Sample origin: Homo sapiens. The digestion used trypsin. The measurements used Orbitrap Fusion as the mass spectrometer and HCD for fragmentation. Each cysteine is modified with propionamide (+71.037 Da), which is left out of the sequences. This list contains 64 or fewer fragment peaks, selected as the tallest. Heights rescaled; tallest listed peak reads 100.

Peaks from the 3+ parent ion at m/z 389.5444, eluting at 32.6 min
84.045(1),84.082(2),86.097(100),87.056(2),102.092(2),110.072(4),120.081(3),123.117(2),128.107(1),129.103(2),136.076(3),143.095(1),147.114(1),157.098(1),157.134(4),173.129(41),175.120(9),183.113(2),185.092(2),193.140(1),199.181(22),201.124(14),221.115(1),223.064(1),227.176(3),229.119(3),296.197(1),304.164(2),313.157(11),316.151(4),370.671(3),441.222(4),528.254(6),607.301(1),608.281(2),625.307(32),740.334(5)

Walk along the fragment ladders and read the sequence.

With m/z 389.5444 and charge 3+, the precursor has a neutral mass of 1165.611 Da.

The y ions, taken from the C-terminus, build up from water plus a proton (19.018):
y1 175.120: +156.102 = R
y2 304.164: +129.044 = E
y3 441.222: +137.058 = H
y4 528.254: +87.032 = S
y5 625.307: +97.053 = P
y6 740.334: +115.027 = D
Intact peptide (MH+) less the final y ion: 426.28 = an unresolved gap

Combined: [426.28]DPSHER. These steps give only the mass of each gap.

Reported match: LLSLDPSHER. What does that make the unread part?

The gap of 426.28 is LLSL, calculated 426.284.
Whole peptide: calculated 1165.609 Da, measured 1165.611.

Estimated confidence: 99%
Peaks accounted for: immonium E-H2O at 84.045, immonium L/I at 86.097, immonium H at 110.072, internal PS-CO at 157.098, internal LS-CO at 173.129, y1 at 175.120, internal LS-H2O at 183.113, internal PS at 185.092, a2 at 199.181, internal LS at 201.124, y3 2+ at 221.115, b2 at 227.176, internal LD at 229.119, b3-H2O at 296.197, y2 at 304.164, y5 2+ at 313.157, internal SLD at 316.151, y6 2+ at 370.671, y3 at 441.222, y4 at 528.254, y5-H2O at 607.301, y5-NH3 at 608.281, y5 at 625.307, y6 at 740.334